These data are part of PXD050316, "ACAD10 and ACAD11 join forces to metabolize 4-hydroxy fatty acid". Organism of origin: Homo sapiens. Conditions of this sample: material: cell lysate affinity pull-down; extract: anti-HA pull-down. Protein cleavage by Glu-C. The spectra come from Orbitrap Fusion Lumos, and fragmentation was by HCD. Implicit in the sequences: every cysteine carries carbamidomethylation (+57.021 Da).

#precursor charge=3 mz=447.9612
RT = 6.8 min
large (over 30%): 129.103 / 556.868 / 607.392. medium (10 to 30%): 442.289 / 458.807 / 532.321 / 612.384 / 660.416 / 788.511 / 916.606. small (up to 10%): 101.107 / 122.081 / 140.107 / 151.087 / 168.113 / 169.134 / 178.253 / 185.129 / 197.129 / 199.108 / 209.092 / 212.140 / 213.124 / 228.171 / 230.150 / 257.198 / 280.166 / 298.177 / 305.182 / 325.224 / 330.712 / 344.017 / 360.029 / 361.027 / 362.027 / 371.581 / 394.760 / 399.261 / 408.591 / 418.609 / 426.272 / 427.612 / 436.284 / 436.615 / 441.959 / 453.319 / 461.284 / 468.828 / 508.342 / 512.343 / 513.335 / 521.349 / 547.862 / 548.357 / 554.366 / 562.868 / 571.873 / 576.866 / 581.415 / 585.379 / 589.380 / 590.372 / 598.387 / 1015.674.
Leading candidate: KTPVKKKARKSA (high)
PTMs: none
Formula: C59H112N20O15
Precursor error: +0.1 ppm
Taxon: Homo sapiens
Precursor neutral mass: 1340.862 Da
Termini: one end was not made by the enzyme
Order not fixed by the main ion series: K10-A12
Matched peaks:
556.868 → y10(2+)
607.392 → y11(2+)
660.416 → y6
788.511 → y7
458.807 → y8(2+)
916.606 → y8
532.321 → y5
442.289 → p-17(3+)
169.134 → int PV-28
508.342 → y9(2+)
598.387 → y11-18(2+)
371.581 → y10(3+)
548.357 → y10-17(2+)
441.959 → p-18(3+)
213.124 → b2-17
257.198 → int KK
197.129 → int PV
325.224 → int PVK
230.150 → b2
394.760 → y7(2+)
212.140 → b2-18
547.862 → y10-18(2+)
1015.674 → y9
453.319 → int PVKK
461.284 → y4
298.177 → int TPV
228.171 → int VK
280.166 → int TPV-18
554.366 → b5
199.108 → int TP
305.182 → y3
330.712 → y6(2+)
426.272 → b4
101.107 → a1
581.415 → int PVKKK